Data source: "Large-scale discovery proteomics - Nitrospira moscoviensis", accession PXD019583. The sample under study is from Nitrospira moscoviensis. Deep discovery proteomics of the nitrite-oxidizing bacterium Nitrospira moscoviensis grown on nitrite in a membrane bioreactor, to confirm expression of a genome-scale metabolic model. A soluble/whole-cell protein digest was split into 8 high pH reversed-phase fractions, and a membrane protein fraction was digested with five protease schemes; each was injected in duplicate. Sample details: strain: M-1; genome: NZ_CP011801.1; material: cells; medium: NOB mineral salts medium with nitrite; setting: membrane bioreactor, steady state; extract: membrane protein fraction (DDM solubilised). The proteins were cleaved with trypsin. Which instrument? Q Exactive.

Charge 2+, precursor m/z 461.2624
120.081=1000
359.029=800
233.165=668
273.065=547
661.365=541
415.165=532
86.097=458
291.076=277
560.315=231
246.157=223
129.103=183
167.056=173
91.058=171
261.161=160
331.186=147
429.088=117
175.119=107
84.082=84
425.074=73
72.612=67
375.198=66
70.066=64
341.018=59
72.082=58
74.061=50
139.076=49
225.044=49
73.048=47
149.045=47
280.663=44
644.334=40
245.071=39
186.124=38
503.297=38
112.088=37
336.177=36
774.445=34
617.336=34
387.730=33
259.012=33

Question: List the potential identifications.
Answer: FLTGKEAR, very high, 99%

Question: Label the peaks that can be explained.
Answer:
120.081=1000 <immonium F>
359.029=800 <?>
233.165=668 <a2>
273.065=547 <?>
661.365=541 <y6>
415.165=532 <?>
86.097=458 <immonium L/I>
291.076=277 <?>
560.315=231 <y5>
246.157=223 <y2>
129.103=183 <?>
167.056=173 <?>
91.058=171 <?>
261.161=160 <b2>
331.186=147 <y6++>
429.088=117 <?>
175.119=107 <y1>
84.082=84 <immonium K-NH3>
425.074=73 <?>
72.612=67 <?>
375.198=66 <y3>
70.066=64 <?>
341.018=59 <?>
72.082=58 <?>
74.061=50 <immonium T>
139.076=49 <?>
225.044=49 <?>
73.048=47 <?>
149.045=47 <?>
280.663=44 <y5++>
644.334=40 <y6-NH3>
245.071=39 <?>
186.124=38 <internal-GK>
503.297=38 <y4>
112.088=37 <immonium R-NH3>
336.177=36 <?>
774.445=34 <y7>
617.336=34 <?>
387.730=33 <y7++>
259.012=33 <?>

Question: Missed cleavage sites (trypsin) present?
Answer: 1 missed, following K5.

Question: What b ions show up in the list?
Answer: b2.

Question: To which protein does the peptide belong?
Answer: DNA-directed RNA polymerase subunit omega (rpoZ, A0A0K2GC18), residues 63 to 70.

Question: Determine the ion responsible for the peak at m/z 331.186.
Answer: The peak at m/z 331.186 is assigned to y6++, which represents the last 6 residues (TGKEAR), charge 2+.